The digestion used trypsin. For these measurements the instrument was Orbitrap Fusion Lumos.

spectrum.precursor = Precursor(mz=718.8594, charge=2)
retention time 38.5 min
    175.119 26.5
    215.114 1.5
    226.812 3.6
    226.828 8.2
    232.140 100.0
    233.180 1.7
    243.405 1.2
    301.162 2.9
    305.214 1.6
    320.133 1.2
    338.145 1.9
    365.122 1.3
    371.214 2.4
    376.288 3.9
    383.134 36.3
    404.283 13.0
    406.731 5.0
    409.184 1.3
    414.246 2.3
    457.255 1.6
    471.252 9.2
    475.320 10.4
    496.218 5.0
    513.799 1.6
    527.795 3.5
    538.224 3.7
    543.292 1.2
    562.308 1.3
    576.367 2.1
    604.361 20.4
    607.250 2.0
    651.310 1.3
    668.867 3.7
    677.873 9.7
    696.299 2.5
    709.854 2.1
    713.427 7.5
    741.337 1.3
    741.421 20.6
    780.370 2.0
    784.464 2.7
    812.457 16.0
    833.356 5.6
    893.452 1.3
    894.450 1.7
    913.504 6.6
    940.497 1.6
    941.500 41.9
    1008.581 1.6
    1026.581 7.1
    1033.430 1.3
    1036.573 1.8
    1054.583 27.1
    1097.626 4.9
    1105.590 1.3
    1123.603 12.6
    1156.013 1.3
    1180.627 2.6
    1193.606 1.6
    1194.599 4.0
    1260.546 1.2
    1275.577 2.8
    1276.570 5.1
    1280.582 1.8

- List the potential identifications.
  (tmtpro)-VAEHAEIC(triox)GR
Confidence in the match: good

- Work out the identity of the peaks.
  175.119: y1
215.114: y2-NH3
232.140: y2
305.214: whole tag
320.133: int(AEH-H2O)
338.145: int(AEH)
365.122: y3-H2O
376.288: a1
383.134: y3
404.283: b1
406.731: b5^2
409.184: int(AEHA)
471.252: b6^2
475.320: b2
496.218: y4
527.795: b7^2
576.367: a3
604.361: b3
607.250: y5-H2O
696.299: y6
709.854: precursor-H2O^2
713.427: a4
741.421: b4
784.464: a5
812.457: b5
833.356: y7
913.504: a6
941.500: b6
1033.430: y9
1036.573: b7-H2O
1054.583: b7

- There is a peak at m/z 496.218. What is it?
  m/z 496.218 = y4; the last 4 residues (ICGR), charge 1+.

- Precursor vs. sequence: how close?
  Computed m/z 718.8598, giving -0.5 ppm error.